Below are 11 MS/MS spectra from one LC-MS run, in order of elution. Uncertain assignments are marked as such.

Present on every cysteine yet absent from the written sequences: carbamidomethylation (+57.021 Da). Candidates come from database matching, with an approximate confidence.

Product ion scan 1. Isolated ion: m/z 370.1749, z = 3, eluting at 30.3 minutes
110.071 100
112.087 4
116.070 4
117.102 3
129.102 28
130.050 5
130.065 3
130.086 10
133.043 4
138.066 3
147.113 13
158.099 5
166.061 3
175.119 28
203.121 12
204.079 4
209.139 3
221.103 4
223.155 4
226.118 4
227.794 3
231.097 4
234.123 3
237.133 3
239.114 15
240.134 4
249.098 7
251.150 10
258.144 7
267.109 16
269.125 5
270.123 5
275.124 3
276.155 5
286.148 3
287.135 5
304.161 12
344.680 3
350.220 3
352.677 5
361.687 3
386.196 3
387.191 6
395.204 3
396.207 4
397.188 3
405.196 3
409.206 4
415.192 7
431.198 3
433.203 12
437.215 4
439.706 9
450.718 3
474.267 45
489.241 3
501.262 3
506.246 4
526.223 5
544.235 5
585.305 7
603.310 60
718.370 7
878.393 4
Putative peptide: MVCANKEEK
Probability correct: 0.90
Formula: C44H77N13O16S2
Bonds covered: 6 of 8
Protein: Glutathione reductase, mitochondrial (Gsr, P47791)
Protein positions: 443-451
Species: Mus musculus
Marked peaks: {"y1": 147.11, "y2": 276.16, "y3": 405.20, "y6": 718.37, "y7": 878.39, "y7 2+": 439.71, "y8 2+": 489.24, "y1-H2O": 129.10, "y1-NH3": 130.09, "y2-H2O": 258.14, "y3-H2O": 387.19, "y7-NH3 2+": 431.20, "a2": 203.12, "imm(C(cam))": 133.04}

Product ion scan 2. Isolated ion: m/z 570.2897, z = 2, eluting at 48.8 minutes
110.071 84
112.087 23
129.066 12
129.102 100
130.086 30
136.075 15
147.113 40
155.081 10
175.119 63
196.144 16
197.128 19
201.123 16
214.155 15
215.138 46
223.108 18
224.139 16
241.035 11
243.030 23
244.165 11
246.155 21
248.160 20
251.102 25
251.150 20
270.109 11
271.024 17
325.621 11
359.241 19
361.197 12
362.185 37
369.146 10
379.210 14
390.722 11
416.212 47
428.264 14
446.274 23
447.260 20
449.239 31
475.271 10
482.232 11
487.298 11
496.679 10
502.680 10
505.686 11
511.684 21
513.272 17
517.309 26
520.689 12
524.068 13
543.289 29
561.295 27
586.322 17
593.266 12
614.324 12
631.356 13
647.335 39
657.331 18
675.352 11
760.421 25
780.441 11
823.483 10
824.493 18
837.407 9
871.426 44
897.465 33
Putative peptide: EISSHGLPGDK
Probability correct: 0.90
Formula: C48H78N14O18
Bonds covered: 3 of 10
Protein: Dystonin (Dst, Q91ZU6)
Protein positions: 4260-4270
Species: Mus musculus
Marked peaks: {"y1": 147.11, "y4": 416.21, "y6": 586.32, "y1-H2O": 129.10, "y1-NH3": 130.09, "b6-H2O": 593.27, "a2": 215.14, "imm(H)": 110.07}

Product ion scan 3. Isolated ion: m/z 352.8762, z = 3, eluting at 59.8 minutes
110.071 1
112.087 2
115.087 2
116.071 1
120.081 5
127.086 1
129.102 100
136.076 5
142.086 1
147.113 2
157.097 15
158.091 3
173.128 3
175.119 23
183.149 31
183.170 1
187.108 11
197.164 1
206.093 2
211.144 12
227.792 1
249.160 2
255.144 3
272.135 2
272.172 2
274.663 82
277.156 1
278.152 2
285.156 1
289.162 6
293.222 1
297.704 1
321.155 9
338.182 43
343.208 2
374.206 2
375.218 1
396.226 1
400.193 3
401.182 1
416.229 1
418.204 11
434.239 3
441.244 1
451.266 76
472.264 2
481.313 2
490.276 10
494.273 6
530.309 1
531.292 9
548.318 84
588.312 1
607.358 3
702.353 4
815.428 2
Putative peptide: IKINGLENR
Probability correct: 0.90
Formula: C45H81N15O14
Bonds covered: 8 of 8
Protein: Filamin-B (Flnb, Q80X90)
Protein positions: 947-955
Species: Mus musculus
Marked peaks: {"y1": 175.12, "y2": 289.16, "y3": 418.20, "y4": 531.29, "y5": 588.31, "y6": 702.35, "y7": 815.43, "y8 2+": 472.26, "y1-NH3": 158.09, "y2-NH3": 272.14, "y3-H2O": 400.19, "y3-NH3": 401.18, "imm(R-NH3)": 112.09}

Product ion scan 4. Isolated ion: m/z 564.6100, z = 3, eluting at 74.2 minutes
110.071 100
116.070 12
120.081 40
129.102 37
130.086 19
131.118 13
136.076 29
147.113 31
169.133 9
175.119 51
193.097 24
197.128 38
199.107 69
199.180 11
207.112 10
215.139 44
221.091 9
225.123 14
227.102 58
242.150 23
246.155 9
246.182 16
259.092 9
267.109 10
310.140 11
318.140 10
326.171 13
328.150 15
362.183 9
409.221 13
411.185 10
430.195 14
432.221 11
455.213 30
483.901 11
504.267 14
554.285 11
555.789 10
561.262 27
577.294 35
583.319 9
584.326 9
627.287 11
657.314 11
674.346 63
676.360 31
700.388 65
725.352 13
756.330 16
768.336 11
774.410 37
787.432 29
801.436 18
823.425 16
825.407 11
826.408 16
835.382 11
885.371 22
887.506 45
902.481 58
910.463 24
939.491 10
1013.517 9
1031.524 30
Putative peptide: ELHEVCHLLEQER
Probability correct: 0.99
Formula: C71H114N22O24S
Bonds covered: 7 of 12
Protein: Rab GTPase-binding effector protein 1 (Rabep1, O35551)
Protein positions: 258-270
Species: Mus musculus
Marked peaks: {"y1": 175.12, "y3": 432.22, "y4": 561.26, "y5": 674.35, "y6": 787.43, "y11 2+": 725.35, "y11 3+": 483.90, "b6": 768.34, "y5-NH3": 657.31, "b2-H2O": 225.12, "b3-H2O": 362.18, "a2": 215.14, "imm(H)": 110.07}

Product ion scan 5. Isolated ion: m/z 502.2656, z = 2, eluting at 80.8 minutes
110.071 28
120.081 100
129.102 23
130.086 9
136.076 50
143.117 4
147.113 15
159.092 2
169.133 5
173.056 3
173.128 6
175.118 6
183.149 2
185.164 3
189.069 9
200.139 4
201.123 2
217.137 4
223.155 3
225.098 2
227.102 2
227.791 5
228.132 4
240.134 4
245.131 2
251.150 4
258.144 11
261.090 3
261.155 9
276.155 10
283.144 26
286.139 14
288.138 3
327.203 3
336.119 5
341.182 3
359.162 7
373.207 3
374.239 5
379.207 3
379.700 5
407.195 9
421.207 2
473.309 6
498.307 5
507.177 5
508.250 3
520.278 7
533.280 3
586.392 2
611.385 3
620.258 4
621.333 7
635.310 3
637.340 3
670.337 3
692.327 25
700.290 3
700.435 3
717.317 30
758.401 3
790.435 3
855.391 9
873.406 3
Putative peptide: DGMNIVLNK
Probability correct: 0.90
Formula: C42H74N12O14S
Bonds covered: 7 of 8
Protein: Integrator complex subunit 3 (Ints3, Q7TPD0)
Protein positions: 116-124
Species: Mus musculus
Marked peaks: {"y1": 147.11, "y2": 261.16, "y3": 374.24, "y4": 473.31, "y5": 586.39, "y6": 700.44, "b2": 173.06, "y1-H2O": 129.10, "y1-NH3": 130.09}

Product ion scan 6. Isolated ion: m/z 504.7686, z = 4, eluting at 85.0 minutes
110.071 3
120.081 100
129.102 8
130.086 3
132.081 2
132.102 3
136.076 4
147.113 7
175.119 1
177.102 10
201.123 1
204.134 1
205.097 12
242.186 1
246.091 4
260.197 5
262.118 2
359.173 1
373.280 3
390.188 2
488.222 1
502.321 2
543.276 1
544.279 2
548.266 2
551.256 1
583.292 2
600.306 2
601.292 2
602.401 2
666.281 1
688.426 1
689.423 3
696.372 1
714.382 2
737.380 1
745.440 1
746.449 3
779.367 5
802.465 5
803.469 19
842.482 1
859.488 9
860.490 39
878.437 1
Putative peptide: APENFSQNWKALQELLK
Probability correct: 0.90
Formula: C92H142N24O27
Bonds covered: 4 of 16
Marked peaks: {"y1": 147.11, "y2": 260.20, "y3": 373.28, "y4": 502.32, "y1-H2O": 129.10, "y1-NH3": 130.09, "y2-H2O": 242.19, "int(NF)": 262.12, "imm(F)": 120.08}

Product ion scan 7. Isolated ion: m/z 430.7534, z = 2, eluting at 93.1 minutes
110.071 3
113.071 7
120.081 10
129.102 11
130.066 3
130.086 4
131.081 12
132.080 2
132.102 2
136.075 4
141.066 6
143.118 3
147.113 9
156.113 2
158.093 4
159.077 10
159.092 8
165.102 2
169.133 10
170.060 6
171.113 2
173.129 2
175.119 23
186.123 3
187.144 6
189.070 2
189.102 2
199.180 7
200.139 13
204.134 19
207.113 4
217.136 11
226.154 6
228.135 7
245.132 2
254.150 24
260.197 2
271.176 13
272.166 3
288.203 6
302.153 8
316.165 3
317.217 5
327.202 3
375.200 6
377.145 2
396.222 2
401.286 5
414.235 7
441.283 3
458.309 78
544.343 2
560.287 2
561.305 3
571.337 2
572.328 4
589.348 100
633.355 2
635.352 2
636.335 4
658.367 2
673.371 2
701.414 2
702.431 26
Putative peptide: GTIMGILR
Probability correct: 0.99
Formula: C37H69N11O10S
Bonds covered: 6 of 7
Protein: Major facilitator superfamily domain-containing protein 10 (Mfsd10, Q9D2V8)
Protein positions: 395-402
Species: Mus musculus
Marked peaks: {"y1": 175.12, "y2": 288.20, "y3": 401.29, "y4": 458.31, "y5": 589.35, "y6": 702.43, "b2": 159.08, "y1-NH3": 158.09, "y2-NH3": 271.18, "y4-NH3": 441.28, "y5-NH3": 572.33, "b2-H2O": 141.07, "b3-H2O": 254.15, "a2": 131.08, "int(GI-CO)": 143.12, "int(GI)": 171.11, "int(MG)": 189.07, "int(IM-CO)": 217.14, "int(IM)": 245.13, "int(IMG)": 302.15}

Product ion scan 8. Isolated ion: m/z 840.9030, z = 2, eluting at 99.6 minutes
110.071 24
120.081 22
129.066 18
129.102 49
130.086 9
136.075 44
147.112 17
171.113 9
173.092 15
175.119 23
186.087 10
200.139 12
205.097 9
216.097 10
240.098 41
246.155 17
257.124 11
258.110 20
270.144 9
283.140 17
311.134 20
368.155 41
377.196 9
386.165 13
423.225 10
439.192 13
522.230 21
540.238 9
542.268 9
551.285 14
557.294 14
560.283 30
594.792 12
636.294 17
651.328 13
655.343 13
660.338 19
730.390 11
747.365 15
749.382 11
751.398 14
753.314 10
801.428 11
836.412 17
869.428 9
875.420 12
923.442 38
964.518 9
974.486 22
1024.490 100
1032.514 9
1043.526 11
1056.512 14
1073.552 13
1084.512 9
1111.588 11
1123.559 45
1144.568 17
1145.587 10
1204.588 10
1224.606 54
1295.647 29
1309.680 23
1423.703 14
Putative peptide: EQQATVTSSIMQAMR
Probability correct: 0.99
Formula: C67H117N21O25S2
Bonds covered: 11 of 14
Protein: Enhancer of mRNA-decapping protein 4 (Edc4, Q3UJB9)
Protein positions: 1238-1252
Species: Mus musculus
Marked peaks: {"y1": 175.12, "y3": 377.20, "y5": 636.29, "y6": 749.38, "y7": 836.41, "y8": 923.44, "y9": 1024.49, "y10": 1123.56, "y11": 1224.61, "y12": 1295.65, "y13": 1423.70, "b2": 258.11, "b3": 386.17, "b2-H2O": 240.10, "b3-H2O": 368.16, "b4-H2O": 439.19, "b5-H2O": 540.24, "int(AT)": 173.09, "int(QQ)": 257.12}

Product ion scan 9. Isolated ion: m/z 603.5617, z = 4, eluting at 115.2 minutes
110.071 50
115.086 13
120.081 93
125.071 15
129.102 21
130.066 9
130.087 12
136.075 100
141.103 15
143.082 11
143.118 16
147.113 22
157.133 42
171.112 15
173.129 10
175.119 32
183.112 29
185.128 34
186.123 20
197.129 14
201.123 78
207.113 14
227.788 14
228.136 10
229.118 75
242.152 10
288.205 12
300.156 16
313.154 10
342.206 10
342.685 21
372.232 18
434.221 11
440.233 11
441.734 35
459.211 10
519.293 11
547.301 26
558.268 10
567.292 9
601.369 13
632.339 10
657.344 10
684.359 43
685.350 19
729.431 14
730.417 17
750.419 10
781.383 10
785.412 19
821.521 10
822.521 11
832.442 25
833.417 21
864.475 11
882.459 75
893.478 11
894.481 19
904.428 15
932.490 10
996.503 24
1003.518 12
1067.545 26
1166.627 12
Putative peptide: LDLAASAAHTFFVANPTHLQMR
Probability correct: 0.99
Formula: C108H167N31O30S
Bonds covered: 12 of 21
Protein: Prolyl 3-hydroxylase 3 (P3h3, Q8CG70)
Protein positions: 168-189
Species: Mus musculus
Marked peaks: {"y1": 175.12, "y3": 434.22, "y4": 547.30, "y5": 684.36, "y5 2+": 342.69, "y6": 785.41, "y7": 882.46, "y7 2+": 441.73, "y8": 996.50, "y9": 1067.55, "y10": 1166.63, "y11 2+": 657.34, "b2": 229.12, "b3": 342.21, "b9-H2O": 832.44, "a2": 201.12, "int(AA-CO)": 115.09, "int(AA)": 143.08, "int(VA-CO)": 143.12, "int(LA-CO)": 157.13, "int(VA)": 171.11, "int(LA)": 185.13, "int(LQ)": 242.15, "int(DLA)": 300.16, "int(NPT)": 313.15, "imm(H)": 110.07, "imm(F)": 120.08}

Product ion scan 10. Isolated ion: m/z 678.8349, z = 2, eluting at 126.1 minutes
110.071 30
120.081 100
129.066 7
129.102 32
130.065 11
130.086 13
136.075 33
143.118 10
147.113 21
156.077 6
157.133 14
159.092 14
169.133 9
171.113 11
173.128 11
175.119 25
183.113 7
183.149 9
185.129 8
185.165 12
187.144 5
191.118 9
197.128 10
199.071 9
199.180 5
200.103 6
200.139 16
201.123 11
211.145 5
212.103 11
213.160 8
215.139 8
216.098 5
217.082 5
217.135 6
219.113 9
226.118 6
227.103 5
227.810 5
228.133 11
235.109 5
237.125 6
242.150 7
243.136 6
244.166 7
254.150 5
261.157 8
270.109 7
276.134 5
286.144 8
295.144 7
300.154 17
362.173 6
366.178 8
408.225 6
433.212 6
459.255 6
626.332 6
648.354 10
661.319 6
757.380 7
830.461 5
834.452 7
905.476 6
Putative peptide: DTAQALMAFFNK
Probability correct: 0.99
Formula: C61H93N15O18S
Bonds covered: 6 of 11
Protein: Rho GTPase-activating protein 28 (Arhgap28, Q8BN58)
Protein positions: 513-524
Species: Mus musculus
Marked peaks: {"y1": 147.11, "y2": 261.16, "y3": 408.23, "y5": 626.33, "y6": 757.38, "b2": 217.08, "y1-H2O": 129.10, "y1-NH3": 130.09, "b2-H2O": 199.07, "b3-H2O": 270.11, "imm(F)": 120.08}

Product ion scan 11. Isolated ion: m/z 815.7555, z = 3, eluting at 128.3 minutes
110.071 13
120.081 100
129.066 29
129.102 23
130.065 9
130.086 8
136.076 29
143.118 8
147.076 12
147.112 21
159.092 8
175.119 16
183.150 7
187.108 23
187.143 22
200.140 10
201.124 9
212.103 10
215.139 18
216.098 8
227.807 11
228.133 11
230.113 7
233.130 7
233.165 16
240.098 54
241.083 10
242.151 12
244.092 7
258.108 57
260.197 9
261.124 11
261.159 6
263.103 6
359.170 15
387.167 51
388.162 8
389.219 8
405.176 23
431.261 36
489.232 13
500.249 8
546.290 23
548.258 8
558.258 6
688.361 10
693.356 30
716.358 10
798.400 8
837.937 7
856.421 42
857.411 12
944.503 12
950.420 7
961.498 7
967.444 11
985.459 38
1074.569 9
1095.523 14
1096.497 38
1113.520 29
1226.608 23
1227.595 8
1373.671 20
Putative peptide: DVNDTLIGIISNEAGVDKLEAMK
Probability correct: 0.60
Marked peaks: {"y1": 147.11, "y16 2+": 837.94, "y1-H2O": 129.10, "y1-NH3": 130.09, "y2-NH3": 261.12, "y13-H2O": 1373.67, "a2": 187.11}

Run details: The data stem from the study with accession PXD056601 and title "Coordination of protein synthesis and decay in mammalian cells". Organism(s): Mus musculus. The proteins had been digested by trypsin. Recorded with HCD fragmentation (instrument: Orbitrap Exploris 480).